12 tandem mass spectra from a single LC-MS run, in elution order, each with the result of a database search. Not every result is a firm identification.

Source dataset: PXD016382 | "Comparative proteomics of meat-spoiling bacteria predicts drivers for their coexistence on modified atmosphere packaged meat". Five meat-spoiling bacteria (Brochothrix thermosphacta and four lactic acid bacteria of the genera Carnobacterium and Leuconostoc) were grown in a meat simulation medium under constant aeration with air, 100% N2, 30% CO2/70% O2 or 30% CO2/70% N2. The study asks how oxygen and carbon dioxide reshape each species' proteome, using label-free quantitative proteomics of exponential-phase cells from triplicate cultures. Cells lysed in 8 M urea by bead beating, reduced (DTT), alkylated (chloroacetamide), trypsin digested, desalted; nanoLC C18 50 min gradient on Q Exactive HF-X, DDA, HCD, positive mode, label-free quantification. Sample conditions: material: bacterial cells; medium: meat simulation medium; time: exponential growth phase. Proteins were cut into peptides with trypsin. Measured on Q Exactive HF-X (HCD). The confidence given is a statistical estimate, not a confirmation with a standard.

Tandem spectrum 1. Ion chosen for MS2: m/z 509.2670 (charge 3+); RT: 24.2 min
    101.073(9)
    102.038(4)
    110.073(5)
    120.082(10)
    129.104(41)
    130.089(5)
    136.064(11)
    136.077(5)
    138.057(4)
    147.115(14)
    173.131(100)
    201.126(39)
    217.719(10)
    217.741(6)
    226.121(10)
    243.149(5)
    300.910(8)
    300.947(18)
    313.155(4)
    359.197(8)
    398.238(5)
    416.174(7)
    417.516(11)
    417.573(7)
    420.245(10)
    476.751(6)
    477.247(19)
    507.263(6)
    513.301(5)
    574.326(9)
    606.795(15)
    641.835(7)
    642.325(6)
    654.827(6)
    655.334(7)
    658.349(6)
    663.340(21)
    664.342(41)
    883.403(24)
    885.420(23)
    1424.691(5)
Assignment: not identified

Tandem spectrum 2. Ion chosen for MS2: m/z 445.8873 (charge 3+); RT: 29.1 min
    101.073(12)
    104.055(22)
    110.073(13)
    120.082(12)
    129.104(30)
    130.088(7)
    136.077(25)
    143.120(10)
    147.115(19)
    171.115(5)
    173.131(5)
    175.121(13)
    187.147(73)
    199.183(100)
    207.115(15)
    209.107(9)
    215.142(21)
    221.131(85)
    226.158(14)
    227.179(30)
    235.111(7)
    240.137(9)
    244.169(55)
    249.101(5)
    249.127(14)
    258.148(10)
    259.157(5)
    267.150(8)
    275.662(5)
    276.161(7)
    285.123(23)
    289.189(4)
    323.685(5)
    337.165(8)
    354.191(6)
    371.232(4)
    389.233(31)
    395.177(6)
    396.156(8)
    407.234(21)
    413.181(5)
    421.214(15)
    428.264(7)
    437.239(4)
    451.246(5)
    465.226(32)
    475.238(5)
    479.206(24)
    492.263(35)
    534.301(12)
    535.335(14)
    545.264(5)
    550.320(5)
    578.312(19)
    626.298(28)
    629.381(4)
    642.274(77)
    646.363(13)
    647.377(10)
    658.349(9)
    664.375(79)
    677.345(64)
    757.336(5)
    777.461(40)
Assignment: no peptide assigned

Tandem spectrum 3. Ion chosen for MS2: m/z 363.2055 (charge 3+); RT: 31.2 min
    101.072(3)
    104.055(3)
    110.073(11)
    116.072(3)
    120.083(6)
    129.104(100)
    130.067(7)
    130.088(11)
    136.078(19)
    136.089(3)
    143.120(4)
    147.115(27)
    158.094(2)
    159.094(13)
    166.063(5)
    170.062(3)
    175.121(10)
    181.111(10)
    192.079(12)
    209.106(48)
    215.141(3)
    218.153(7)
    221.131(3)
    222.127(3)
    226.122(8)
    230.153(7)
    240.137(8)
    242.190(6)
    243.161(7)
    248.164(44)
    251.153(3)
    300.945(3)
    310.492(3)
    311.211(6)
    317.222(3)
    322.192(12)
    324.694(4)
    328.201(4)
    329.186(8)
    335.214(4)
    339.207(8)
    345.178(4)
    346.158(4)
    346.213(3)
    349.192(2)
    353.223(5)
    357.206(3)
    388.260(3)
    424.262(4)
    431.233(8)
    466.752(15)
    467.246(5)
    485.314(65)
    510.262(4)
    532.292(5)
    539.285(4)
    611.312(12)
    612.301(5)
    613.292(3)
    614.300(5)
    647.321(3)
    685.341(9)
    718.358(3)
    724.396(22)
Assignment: QKLADWQAK 98%
Chemical formula: C49H78N14O14
Theoretical neutral mass: 1086.5822 Da
Precursor error: +11.5 ppm
Matched intensity: 37%
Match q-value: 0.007
Annotated peaks:
  129.104 y1-H2O
  147.115 y1
  724.396 b6-H2O
  159.094 Imm-W
  130.088 y1-NH3
  329.186 y3-NH3
  240.137 b2-NH3
  218.153 y2
  120.083 b2-H2O++
  353.223 b3-NH3
  532.292 y4
  424.262 b4-NH3
  539.285 b5-NH3
  328.201 y3-H2O
  718.358 y6
  647.321 y5
  346.213 y3
  101.072 a1
  357.206 precursor-H2O+++

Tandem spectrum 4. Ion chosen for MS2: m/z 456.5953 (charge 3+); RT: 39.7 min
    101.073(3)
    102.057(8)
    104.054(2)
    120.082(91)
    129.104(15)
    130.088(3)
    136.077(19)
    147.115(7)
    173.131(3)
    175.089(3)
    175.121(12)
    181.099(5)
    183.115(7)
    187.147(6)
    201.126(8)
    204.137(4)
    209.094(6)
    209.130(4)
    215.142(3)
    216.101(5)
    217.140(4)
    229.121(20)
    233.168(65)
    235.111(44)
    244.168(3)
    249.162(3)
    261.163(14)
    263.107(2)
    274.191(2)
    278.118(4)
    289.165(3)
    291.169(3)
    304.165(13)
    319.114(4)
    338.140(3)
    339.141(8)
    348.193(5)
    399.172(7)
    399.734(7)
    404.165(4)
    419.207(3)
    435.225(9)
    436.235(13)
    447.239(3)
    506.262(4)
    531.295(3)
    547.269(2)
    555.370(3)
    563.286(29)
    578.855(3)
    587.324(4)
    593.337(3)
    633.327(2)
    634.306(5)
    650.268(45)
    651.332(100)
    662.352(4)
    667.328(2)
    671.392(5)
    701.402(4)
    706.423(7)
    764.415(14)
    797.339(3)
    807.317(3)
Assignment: YKITSLVGASGSGK 90%
Chemical formula: C60H102N16O20
Theoretical neutral mass: 1366.7456 Da
Precursor error: +13.5 ppm
Matched intensity: 16%
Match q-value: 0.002
Annotated peaks:
  563.286 y7
  136.077 Imm-Y
  129.104 y1-H2O
  435.225 y5
  147.115 y1
  706.423 b6
  348.193 y4
  506.262 y6
  662.352 y8
  204.137 y2
  593.337 b5
  130.088 y1-NH3
  291.169 y3

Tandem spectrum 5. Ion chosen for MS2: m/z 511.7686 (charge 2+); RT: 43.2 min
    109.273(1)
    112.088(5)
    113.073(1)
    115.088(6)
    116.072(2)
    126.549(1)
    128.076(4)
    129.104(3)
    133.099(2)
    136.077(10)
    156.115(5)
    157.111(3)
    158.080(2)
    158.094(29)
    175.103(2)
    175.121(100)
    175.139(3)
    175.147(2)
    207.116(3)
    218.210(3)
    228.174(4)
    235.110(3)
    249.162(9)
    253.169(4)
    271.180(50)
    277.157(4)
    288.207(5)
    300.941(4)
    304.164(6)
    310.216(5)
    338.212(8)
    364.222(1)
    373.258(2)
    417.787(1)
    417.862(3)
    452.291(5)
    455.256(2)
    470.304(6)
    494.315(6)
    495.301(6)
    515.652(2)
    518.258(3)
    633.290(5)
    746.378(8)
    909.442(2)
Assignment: LYIDVDER 90%
Chemical formula: C45H71N11O16
Theoretical neutral mass: 1021.5080 Da
Precursor error: +14.3 ppm
Matched intensity: 54%
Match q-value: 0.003
Annotated peaks:
  175.121 y1
  158.094 y1-NH3
  136.077 Imm-Y
  249.162 a2
  746.378 y6
  304.164 y2
  112.088 Imm-R-NH3
  633.290 y5
  277.157 b2
  157.111 y1-H2O
  518.258 y4
  909.442 y7

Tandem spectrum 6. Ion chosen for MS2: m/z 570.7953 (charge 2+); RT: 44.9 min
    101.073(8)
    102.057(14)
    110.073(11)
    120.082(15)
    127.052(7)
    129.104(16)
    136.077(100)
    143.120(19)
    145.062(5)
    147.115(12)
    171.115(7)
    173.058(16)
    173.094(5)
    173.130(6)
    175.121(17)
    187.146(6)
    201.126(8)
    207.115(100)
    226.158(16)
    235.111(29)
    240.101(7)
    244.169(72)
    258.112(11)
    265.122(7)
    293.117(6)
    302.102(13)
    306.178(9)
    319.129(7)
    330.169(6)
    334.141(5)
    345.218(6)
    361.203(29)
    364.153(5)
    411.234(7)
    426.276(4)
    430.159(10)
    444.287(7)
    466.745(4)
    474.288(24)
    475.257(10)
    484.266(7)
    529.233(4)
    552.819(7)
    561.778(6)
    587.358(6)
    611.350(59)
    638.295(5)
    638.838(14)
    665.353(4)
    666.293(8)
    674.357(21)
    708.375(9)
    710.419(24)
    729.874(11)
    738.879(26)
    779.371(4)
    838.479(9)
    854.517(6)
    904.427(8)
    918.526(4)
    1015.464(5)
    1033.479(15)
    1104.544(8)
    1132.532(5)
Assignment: DAFVTFANQK 35%; alternatively none of these 65%
Annotated peaks:
  120.082 Imm-F
  147.115 y1
  708.375 y6
  561.778 precursor-H2O++
  334.141 b3

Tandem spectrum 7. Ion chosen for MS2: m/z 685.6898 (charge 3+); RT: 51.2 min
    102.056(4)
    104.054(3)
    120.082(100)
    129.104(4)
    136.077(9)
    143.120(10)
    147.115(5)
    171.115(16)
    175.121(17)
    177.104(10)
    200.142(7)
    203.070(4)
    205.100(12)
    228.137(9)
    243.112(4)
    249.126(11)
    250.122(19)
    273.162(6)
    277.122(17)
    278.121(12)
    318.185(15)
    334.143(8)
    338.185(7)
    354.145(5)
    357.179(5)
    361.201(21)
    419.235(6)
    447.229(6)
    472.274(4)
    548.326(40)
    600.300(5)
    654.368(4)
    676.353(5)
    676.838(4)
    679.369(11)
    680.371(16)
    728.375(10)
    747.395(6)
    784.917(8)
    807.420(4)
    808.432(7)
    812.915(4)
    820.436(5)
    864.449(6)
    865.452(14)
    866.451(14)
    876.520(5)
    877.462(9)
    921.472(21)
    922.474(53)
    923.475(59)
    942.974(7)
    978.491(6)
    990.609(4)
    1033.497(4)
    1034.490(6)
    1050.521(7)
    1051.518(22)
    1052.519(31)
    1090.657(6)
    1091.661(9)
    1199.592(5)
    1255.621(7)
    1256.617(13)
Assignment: VAMNALYYADGREELALR 90%
Chemical formula: C90H143N25O28S
Theoretical neutral mass: 2054.0255 Da
Precursor error: +10.7 ppm
Matched intensity: 14%
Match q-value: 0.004
Annotated peaks:
  175.121 y1
  171.115 b2
  143.120 a2
  728.375 y12++
  136.077 Imm-Y
  877.462 y15++
  784.917 y13++
  942.974 y16++
  978.491 y17++
  820.436 y14++
  102.056 Imm-E
  472.274 y8++
  104.054 Imm-M
Probably co-isolated: LGFEGGQMPLYR [z=2] - b3 318.185, y2 338.185, b4 447.229, y4 548.326, y5 679.369, y7 864.449, y8 921.472, y9 1050.521

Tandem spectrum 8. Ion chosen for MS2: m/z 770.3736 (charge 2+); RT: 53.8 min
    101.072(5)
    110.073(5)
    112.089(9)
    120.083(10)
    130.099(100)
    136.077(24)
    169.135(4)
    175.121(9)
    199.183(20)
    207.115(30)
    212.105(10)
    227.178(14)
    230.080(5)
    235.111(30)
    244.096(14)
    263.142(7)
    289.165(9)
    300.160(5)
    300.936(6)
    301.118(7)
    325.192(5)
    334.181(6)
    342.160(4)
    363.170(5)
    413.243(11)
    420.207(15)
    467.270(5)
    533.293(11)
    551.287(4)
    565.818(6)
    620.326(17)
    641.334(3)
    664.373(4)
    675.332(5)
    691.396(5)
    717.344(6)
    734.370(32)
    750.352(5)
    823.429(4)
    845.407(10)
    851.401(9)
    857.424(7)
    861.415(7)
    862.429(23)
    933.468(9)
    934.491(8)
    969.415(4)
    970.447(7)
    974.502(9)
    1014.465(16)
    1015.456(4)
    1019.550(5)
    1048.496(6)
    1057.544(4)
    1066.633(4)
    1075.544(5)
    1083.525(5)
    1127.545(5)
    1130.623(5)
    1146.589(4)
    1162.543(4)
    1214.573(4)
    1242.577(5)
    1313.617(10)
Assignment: unassigned

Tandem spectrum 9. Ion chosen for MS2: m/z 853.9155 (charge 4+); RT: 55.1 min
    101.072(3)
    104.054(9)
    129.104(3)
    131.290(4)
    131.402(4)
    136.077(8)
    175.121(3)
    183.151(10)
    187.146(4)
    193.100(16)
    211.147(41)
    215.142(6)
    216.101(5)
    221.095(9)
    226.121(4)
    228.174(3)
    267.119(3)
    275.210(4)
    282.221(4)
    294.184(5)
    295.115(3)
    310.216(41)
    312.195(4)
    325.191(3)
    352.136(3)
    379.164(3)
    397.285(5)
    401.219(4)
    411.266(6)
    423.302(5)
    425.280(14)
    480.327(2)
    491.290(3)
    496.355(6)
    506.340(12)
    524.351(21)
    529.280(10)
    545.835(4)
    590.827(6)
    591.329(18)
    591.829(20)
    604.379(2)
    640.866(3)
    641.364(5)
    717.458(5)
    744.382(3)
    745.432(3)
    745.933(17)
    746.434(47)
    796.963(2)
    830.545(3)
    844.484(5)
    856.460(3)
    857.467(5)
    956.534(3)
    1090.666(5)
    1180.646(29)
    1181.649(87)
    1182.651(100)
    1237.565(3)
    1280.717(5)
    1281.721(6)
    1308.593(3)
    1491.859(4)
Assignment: no confident match

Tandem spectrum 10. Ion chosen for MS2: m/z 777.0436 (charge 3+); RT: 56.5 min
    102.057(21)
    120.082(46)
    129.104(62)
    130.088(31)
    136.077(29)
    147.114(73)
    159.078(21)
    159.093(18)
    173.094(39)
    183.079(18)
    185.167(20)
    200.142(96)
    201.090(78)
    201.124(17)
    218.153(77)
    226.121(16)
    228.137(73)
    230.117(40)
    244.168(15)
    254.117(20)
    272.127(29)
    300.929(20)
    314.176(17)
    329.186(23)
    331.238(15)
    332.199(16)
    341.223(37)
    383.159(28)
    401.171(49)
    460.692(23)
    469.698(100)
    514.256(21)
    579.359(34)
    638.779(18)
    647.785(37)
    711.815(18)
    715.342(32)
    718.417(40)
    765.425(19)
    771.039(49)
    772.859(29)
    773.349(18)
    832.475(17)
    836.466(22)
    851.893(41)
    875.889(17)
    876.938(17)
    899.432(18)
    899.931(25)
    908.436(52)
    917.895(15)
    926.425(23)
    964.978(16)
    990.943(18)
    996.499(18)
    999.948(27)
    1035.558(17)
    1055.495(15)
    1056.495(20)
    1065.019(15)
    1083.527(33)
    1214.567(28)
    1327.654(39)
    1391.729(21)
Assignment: not identified

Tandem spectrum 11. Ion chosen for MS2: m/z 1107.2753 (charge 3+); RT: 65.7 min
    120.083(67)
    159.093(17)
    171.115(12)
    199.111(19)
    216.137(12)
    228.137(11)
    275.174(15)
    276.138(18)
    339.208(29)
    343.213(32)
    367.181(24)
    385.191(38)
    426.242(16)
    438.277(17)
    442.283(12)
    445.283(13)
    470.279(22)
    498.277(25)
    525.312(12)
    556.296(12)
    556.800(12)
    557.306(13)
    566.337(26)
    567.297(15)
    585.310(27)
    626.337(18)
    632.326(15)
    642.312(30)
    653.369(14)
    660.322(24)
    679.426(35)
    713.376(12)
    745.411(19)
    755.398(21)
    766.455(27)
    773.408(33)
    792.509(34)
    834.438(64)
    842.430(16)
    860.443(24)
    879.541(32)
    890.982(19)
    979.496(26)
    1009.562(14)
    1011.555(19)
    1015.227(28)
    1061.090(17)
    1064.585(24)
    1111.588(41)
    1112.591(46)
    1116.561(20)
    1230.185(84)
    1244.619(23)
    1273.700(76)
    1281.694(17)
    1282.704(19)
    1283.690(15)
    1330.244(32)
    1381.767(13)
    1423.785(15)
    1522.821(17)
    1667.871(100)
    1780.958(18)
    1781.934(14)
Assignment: GAFPTWLSPLQVQIIPVNLGAHGEYADGIQK 90%
Chemical formula: C154H235N39O43
Theoretical neutral mass: 3318.7401 Da
Precursor error: +19.3 ppm
Matched intensity: 23%
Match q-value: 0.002
Annotated peaks:
  120.083 Imm-F
  773.408 b7
  642.312 b6-H2O
  660.322 b6
  860.443 b8
  1064.585 y29+++
  755.398 b7-H2O
  745.411 a7
  276.138 b3
  1522.821 y28++
  159.093 Imm-W
  842.430 b8-H2O
  632.326 a6
  275.174 y2
  1423.785 y26++
  1781.934 y17
  445.283 y4
Probably co-isolated: VGDVVIGELLAIDNDNQAVVGLPTGEEGVVPAR [z=3] - y3 343.213, y4 442.283, y11 1111.588, y13 1281.694

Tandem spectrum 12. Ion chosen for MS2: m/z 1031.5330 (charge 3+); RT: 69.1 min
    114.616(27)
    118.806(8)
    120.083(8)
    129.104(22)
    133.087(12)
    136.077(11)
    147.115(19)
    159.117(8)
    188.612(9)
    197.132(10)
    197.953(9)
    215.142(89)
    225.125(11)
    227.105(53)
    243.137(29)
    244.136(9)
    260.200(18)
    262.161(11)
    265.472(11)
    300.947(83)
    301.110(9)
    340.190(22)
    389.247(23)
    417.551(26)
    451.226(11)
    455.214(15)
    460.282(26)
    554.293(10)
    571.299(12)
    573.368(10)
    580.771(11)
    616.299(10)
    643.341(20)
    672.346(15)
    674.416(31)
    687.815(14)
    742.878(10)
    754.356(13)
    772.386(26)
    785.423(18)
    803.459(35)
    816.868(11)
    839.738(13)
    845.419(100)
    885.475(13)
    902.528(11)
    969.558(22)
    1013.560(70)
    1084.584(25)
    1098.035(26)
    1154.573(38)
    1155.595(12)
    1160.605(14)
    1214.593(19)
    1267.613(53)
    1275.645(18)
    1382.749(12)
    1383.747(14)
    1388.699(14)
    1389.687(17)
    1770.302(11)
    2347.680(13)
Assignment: unknown